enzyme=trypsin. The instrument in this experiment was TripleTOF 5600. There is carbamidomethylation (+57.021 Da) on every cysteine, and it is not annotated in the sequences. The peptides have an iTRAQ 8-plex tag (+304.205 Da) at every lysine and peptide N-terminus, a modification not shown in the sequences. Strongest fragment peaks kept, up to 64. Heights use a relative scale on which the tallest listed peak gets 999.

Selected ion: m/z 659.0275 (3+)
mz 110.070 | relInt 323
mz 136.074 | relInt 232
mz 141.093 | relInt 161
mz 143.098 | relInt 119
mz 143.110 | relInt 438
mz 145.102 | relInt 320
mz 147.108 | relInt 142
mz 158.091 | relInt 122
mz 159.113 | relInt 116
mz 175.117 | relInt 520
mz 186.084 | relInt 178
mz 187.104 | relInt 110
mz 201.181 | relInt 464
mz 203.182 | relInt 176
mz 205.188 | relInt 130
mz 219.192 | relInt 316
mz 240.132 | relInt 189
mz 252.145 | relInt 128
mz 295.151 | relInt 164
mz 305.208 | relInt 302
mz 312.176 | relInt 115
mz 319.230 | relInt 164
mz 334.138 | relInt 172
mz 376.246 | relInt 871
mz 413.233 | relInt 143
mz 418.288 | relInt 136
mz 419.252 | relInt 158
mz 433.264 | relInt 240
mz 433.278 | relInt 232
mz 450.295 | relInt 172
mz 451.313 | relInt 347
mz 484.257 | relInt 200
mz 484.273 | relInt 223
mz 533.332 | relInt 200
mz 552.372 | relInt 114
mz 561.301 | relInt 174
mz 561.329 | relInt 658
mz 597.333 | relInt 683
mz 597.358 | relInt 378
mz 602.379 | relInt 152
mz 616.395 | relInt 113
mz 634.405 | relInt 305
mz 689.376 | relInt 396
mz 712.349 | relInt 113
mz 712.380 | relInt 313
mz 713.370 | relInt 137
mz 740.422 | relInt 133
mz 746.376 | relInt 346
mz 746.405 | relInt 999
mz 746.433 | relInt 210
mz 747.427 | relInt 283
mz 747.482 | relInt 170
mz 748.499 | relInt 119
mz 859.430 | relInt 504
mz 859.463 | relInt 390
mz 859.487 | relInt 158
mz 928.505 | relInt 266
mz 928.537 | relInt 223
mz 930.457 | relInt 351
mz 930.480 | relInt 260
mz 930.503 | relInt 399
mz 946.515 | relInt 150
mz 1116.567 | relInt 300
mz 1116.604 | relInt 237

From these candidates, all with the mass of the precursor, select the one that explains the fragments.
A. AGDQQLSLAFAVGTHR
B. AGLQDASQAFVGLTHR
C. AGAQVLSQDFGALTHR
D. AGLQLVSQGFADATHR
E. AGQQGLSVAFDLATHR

Answer: E

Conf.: 99%
Peak assignments:
746.41  b5
376.25  b1
561.33  b3
175.12  y1
859.43  y7
689.38  b4
597.36  y5
110.07  immonium H
712.38  y6
305.21  intact tag
1116.57  y10
928.51  b7-H2O
930.48  y8
1116.60  b9
433.28  b2
484.26  y4
533.33  a3
334.14  internal-AFD
295.15  y2-NH3
859.49  b6
946.52  b7
413.23  y3
158.09  y1-NH3
312.18  y2